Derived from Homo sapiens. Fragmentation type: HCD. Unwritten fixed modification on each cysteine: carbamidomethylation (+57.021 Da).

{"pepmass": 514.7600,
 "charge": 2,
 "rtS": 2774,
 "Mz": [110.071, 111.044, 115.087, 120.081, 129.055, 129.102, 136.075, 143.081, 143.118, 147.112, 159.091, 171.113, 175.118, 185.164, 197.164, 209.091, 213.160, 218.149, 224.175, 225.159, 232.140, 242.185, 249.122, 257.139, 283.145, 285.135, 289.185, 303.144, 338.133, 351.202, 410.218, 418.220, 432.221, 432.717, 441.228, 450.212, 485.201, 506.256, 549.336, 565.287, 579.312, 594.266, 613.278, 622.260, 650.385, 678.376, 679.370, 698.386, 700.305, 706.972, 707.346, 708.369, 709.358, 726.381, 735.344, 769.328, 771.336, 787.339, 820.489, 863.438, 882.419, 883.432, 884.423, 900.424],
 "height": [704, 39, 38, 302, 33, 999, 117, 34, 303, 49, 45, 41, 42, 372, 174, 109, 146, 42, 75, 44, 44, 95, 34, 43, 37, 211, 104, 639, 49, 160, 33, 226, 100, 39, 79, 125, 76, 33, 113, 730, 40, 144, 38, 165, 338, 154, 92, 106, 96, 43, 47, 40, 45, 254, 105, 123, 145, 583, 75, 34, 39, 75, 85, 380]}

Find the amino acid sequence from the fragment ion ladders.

From precursor m/z 514.7600 and charge 2+, the neutral mass comes to 1027.505 Da.

The y ions, taken from the C-terminus, build up from water plus a proton (19.018):
y2 303.144: +284.126 = a gap that fits F + H (order open)
y3 450.212: +147.068 = F
y4 613.278: +163.066 = Y
y5 700.305: +87.027 = S
y6 787.339: +87.034 = S
y7 900.424: +113.085 = L/I
Step from the last y ion to MH+: 128.09 = K

For the b series, read from the N-terminus and start from a proton (1.007):
b2 242.185: +241.178 = a gap that fits K + L/I (order open)
b? 579.312: +337.127 = a stretch of undetermined residues
b? 726.381: +147.069 = F
b? 863.438: +137.057 = H
Last b ion to whole peptide (MH+, less water): 147.06 = F

The peptide that matches is KLSSYFHF, with a calculated mass of 1027.513 Da. The mass differences alone cannot distinguish L from I.

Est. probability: 90%
Ion assignments:
| m/z | ion |
|---|---|
| 110.071 | Imm-H |
| 120.081 | Imm-F |
| 136.075 | Imm-Y |
| 224.175 | b2-18 |
| 225.159 | b2-17 |
| 242.185 | b2 |
| 285.135 | y2-18 |
| 303.144 | y2 |
| 338.133 | int SSY |
| 432.221 | b7(2+) |
| 450.212 | y3 |
| 485.201 | int SSYF |
| 579.312 | b5 |
| 613.278 | y4 |
| 698.386 | a6 |
| 700.305 | y5 |
| 708.369 | b6-18 |
| 709.358 | b6-17 |
| 726.381 | b6 |
| 769.328 | y6-18 |
| 787.339 | y6 |
| 863.438 | b7 |
| 882.419 | y7-18 |
| 900.424 | y7 |